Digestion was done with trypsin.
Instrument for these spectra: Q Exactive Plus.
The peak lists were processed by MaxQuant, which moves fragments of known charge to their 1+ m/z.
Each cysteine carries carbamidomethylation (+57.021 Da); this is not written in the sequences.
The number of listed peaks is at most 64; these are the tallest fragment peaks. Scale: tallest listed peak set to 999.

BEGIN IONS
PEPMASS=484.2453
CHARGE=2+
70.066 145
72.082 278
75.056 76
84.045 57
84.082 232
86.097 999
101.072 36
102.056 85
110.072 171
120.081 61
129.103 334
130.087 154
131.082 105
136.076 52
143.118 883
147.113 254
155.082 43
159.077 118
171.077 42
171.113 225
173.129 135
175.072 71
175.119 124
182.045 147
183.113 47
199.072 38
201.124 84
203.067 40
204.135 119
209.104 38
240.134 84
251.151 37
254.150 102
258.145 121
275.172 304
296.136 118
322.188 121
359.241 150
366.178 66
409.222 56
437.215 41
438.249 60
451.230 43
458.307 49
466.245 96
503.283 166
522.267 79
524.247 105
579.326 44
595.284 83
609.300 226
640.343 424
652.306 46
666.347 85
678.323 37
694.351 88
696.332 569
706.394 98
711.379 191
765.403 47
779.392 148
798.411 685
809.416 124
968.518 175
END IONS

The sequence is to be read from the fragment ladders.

Converting the precursor at m/z 484.2453 (2+) to neutral mass gives 966.476 Da.

Starting from water plus a proton (19.018), the y series reads from the C-terminus:
y1 175.119: +156.101 = R
y2 322.188: +147.069 = F
y3 451.230: +129.042 = E
y4 522.267: +71.037 = A
y5 609.300: +87.033 = S
y6 696.332: +87.032 = S
y7 809.416: +113.084 = L/I
From the end of the y ladder to the whole peptide (MH+): 158.07 = a mass that would fit A + S, or G + T

Partial sequence: (158.07 Da)LSSAEFR. L is written for L/I.

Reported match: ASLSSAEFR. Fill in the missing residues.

158.07: AS, 158.069 by calculation
The peptide's calculated mass is 966.477 Da.

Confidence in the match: secure, 99%
Peak labels: 175.119 = y1 | 322.188 = y2 | 451.230 = y3 | 522.267 = y4 | 609.300 = y5 | 696.332 = y6 | 809.416 = y7 | 159.077 = b2 | 678.323 = y6-H2O | 254.150 = b3-H2O | 131.082 = a2 | 84.045 = Imm-E-H2O | 86.097 = Imm-L/I | 102.056 = Imm-E | 120.081 = Imm-F